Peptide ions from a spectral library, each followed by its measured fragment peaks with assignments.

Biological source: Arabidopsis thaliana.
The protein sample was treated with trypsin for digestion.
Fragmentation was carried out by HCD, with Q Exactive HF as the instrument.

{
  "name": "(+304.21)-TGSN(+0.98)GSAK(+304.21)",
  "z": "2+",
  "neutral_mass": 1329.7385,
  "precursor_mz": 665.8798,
  "ions": [[100.891,4],[173.150,9],[175.119,9],[175.156,6],[219.643,12],[230.159,5],[230.171,68],[232.177,14],[301.769,6],[301.787,6],[305.214,32,"intact tag"],[362.236,5],[378.266,8,"a1"],[388.287,13],[406.263,32,"b1"],[451.320,73,"y1"],[463.285,7,"b2"],[511.294,7],[522.359,16,"y2"],[550.318,16,"b3"],[563.350,4],[564.329,4],[566.345,3],[568.326,20],[609.390,16,"y3"],[647.327,4,"b4-18"],[648.374,9],[656.872,14,"precursor-18^2"],[722.364,7,"b5"],[735.433,7],[751.398,8],[765.447,5],[781.440,21,"y5"],[809.400,12,"b6"],[853.484,8],[862.430,3,"b7-18"],[868.473,7,"y6"],[879.461,4],[880.442,12,"b7"],[897.471,5],[898.453,6],[924.511,5],[925.490,20,"y7"],[946.471,4],[1025.567,4],[1026.554,13],[1099.603,6],[1100.623,9],[1101.606,14],[1135.592,4],[1153.621,5],[1154.633,8],[1155.621,7],[1156.622,19],[1158.614,13],[1169.649,9],[1170.621,38],[1171.618,45],[1172.628,50],[1173.632,69],[1174.636,87],[1175.635,100],[1176.415,4],[1177.654,12]]
}
Confidence in the match: very likely, 95%

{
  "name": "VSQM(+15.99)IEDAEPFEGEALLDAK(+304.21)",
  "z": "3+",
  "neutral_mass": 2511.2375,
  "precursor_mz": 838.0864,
  "ions": [[101.071,5,"Q immonium"],[102.055,15,"E immonium"],[120.081,18,"F immonium"],[136.076,6],[157.134,7,"internal-AL-28"],[159.076,5,"internal-DA-28"],[175.119,13],[185.129,5,"internal-AL"],[187.071,20,"internal-DA"],[199.181,6],[201.087,9,"internal-AE"],[201.123,4,"internal-LD-28"],[217.134,23,"internal-PF-28"],[229.118,6,"internal-LD"],[230.170,15],[245.129,21,"internal-PF"],[258.108,8,"internal-GEA"],[277.118,7,"internal-FE"],[297.155,4,"b3-18"],[298.103,9,"internal-EDA-18"],[301.787,7],[305.214,12,"intact tag"],[315.166,7,"b3"],[316.113,8,"internal-EDA"],[334.140,6,"internal-FEG"],[363.134,12,"internal-SQM(+15.99)"],[364.151,4],[369.140,5],[374.171,37,"internal-EPF"],[388.287,6],[390.168,4,"internal-M(+15.99)IE"],[431.192,17,"internal-PFEG"],[450.317,5],[451.320,66,"y1"],[462.201,16,"b4"],[476.216,5,"internal-SQM(+15.99)I"],[505.196,6,"internal-M(+15.99)IED"],[522.357,70,"y2"],[532.239,11],[542.222,6],[547.292,6,"a5"],[560.235,25,"internal-PFEGE"],[575.286,13,"b5"],[603.281,4],[605.259,8],[619.377,8,"y3-18"],[621.371,19],[631.273,18,"internal-PFEGEA"],[636.383,8],[637.384,100,"y3"],[689.280,4],[704.330,9,"b6"],[705.278,4],[706.416,4],[750.467,52,"y4"],[791.327,4],[819.360,6,"b7"],[863.551,13,"y5"],[890.394,8,"b8"],[920.378,5],[934.599,5],[1001.422,9,"b9-18"],[1019.434,32,"b9"],[1020.454,10]]
}
Confidence in the match: near certain, 99%

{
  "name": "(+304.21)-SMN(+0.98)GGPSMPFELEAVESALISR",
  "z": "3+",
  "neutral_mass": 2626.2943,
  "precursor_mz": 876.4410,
  "ions": [[102.055,13,"E immonium"],[104.053,25,"M immonium"],[120.081,39,"F immonium"],[136.076,24],[167.082,16,"internal-PS-18"],[175.119,88,"y1"],[185.092,12,"internal-PS"],[197.128,14],[201.087,12,"internal-EA"],[201.123,13,"internal-IS"],[213.087,11],[217.134,37,"internal-PF-28"],[224.103,11],[230.171,25],[243.134,11,"internal-EL"],[245.129,40,"internal-PF"],[256.129,42],[262.151,20,"y2"],[277.118,13,"internal-FE"],[296.124,10],[305.214,22,"intact tag"],[360.156,18],[374.171,59,"internal-PFE"],[375.236,12,"y3"],[388.287,14],[392.246,16,"b1"],[403.198,18],[406.161,12],[448.252,9],[451.320,100],[459.716,11],[477.197,12],[487.256,12,"internal-PFEL"],[488.320,12,"y4"],[523.286,19,"b2"],[564.406,15],[580.363,33],[616.295,10,"internal-PFELE"],[638.314,35,"b3"],[646.387,27,"y6"],[679.430,19],[695.336,22,"b4"],[713.392,24],[752.356,42,"b5"],[761.414,80],[775.431,40,"y7"],[777.397,11],[805.447,15],[812.462,38],[858.425,16],[859.413,13],[874.499,34,"y8"],[913.514,13],[918.430,35,"b7-18"],[936.442,32,"b7"],[945.534,44,"y9"],[1006.592,33],[1039.487,17,"a8"],[1049.468,22,"b8-18"],[1067.481,49,"b8"],[1074.579,28,"y10"],[1141.621,10],[1187.664,20,"y11"],[1560.831,21,"y14"]]
}
Confidence in the match: near certain, 99%

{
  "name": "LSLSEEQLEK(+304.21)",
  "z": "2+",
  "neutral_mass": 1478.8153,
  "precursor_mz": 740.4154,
  "ions": [[101.072,10,"Q immonium"],[102.056,14,"E immonium"],[110.072,11],[112.087,6],[120.081,12],[136.076,27],[147.077,6],[155.082,7],[173.129,16,"a2"],[175.119,24],[183.113,13,"b2-18"],[185.093,6],[189.087,9,"internal-SE-28"],[197.129,6],[199.072,8,"internal-SE-18"],[199.108,14],[201.124,36,"b2"],[217.082,29,"internal-SE"],[225.124,7,"internal-LE-18"],[227.103,24],[230.171,25],[232.141,19],[232.178,8],[240.098,9,"internal-EQ-18"],[241.082,7,"internal-EE-18"],[243.135,6,"internal-LE"],[258.109,14,"internal-EQ"],[259.093,9,"internal-EE"],[265.119,6],[270.145,12],[296.124,10],[296.196,14,"b3-18"],[299.139,16],[301.787,7],[304.161,6],[305.215,24,"intact tag"],[312.155,12],[328.114,7,"internal-SEE-18"],[346.124,18,"internal-SEE"],[369.140,8],[371.192,6,"internal-EQL"],[381.177,7],[388.289,13],[399.187,11],[451.320,100,"y1"],[474.183,6,"internal-SEEQ"],[514.215,10],[562.352,17,"y2-18"],[579.360,6],[580.363,76,"y2"],[663.403,8],[693.447,55,"y3"],[701.395,11],[803.501,6,"y4-18"],[804.481,15,"y4-17"],[821.505,16,"y4"],[826.461,10],[935.521,6],[950.553,12,"y5"],[1079.609,6],[1166.646,6],[1322.707,6],[1324.719,7],[1325.698,6]]
}
Confidence in the match: near certain, 99%

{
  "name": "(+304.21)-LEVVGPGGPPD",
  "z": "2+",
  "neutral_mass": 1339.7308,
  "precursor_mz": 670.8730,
  "ions": [[102.055,23,"E immonium"],[110.072,7],[120.081,12],[136.076,50],[141.102,6],[143.118,8],[155.082,10],[158.092,10],[175.119,37],[187.072,8],[199.071,8],[201.124,6],[210.026,25],[212.041,10],[212.103,11],[219.486,7],[223.108,16],[230.171,23],[231.082,10],[231.098,34,"y2"],[233.129,8],[285.040,7],[291.064,15],[305.214,15,"intact tag"],[310.208,17],[316.169,22],[328.150,48,"y3"],[331.209,16],[344.165,11],[376.252,12],[388.287,6],[418.298,13,"b1"],[447.289,11],[451.320,61],[458.207,24],[460.251,15],[522.358,23],[547.342,22,"b2"],[563.292,7],[564.295,100],[564.400,9],[576.332,14],[589.294,7],[618.412,7,"a3"],[619.412,29],[646.409,31,"b3"],[649.385,8],[660.332,18],[662.369,9],[677.379,61],[705.374,22],[737.246,6],[745.477,18,"b4"],[790.468,7],[802.503,13,"b5"],[833.432,14],[834.294,17],[835.296,21],[859.483,11],[972.358,23],[1013.611,7],[1135.422,13],[1222.452,24],[1223.482,6]]
}
Confidence in the match: near certain, 99%

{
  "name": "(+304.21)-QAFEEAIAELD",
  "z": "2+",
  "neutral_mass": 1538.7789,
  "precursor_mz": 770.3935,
  "ions": [[102.055,77,"E immonium"],[120.081,66,"F immonium"],[120.086,14],[144.085,14],[171.149,23],[175.118,19],[175.320,14],[179.688,16],[185.128,28],[199.144,21],[201.086,31],[215.139,21],[247.128,22,"y2"],[259.093,35],[301.775,45],[305.216,17,"intact tag"],[326.192,45],[390.712,27],[418.183,19],[433.272,39,"b1"],[451.318,37],[455.233,56],[504.309,57,"b2"],[522.593,15],[596.902,21],[651.379,47,"b3"],[719.372,18],[735.627,15],[780.414,71,"b4"],[827.411,26],[897.822,18],[909.472,47,"b5"],[926.475,18],[952.511,20],[980.498,100,"b6"],[1093.593,18,"b7"]]
}
Confidence in the match: near certain, 99%